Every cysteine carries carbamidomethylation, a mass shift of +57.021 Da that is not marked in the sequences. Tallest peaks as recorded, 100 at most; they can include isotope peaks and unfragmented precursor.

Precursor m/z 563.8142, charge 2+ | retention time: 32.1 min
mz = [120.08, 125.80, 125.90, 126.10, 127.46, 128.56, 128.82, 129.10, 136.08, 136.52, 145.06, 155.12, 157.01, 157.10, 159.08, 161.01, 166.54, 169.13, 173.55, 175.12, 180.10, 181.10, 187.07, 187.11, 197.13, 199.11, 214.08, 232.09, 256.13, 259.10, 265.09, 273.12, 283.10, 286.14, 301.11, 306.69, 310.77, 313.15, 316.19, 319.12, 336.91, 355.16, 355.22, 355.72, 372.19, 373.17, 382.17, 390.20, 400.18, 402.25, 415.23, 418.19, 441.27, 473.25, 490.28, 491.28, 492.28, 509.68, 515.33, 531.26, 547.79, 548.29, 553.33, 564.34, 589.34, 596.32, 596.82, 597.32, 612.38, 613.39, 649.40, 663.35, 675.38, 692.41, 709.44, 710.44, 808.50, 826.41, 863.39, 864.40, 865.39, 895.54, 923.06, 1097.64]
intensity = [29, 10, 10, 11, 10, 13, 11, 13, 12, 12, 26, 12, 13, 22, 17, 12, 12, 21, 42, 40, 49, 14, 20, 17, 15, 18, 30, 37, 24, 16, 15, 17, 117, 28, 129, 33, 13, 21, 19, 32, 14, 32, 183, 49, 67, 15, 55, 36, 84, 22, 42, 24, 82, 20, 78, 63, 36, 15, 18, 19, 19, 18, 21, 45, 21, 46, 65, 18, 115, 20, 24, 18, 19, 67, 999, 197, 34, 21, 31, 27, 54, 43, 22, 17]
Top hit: SGSSVPPILNR
Match probability: 0.99
Close rivals: none
Elemental formula: C48H83N15O16; Share of listed intensity explained: 58%; Bond coverage: 8 of 10; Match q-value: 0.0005
Interpreted peaks: 175.12 [y1], 402.25 [y3], 515.33 [y4], 612.38 [y5], 306.69 [y5²⁺], 709.44 [y6], 355.22 [y6²⁺], 808.50 [y7], 895.54 [y8], 145.06 [b2], 232.09 [b3], 319.12 [b4], 418.19 [b5], 692.41 [y6-NH3], 214.08 [b3-H2O], 301.11 [b4-H2O], 400.18 [b5-H2O], 390.20 [a5], 169.13 [internal VP-CO], 187.11 [internal SV], 197.13 [internal VP], 355.72 [y6²⁺ isotope], 613.39 [y5 isotope], 710.44 [y6 isotope]

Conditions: Peptides were produced with trypsin as the protease. Run on Orbitrap Fusion.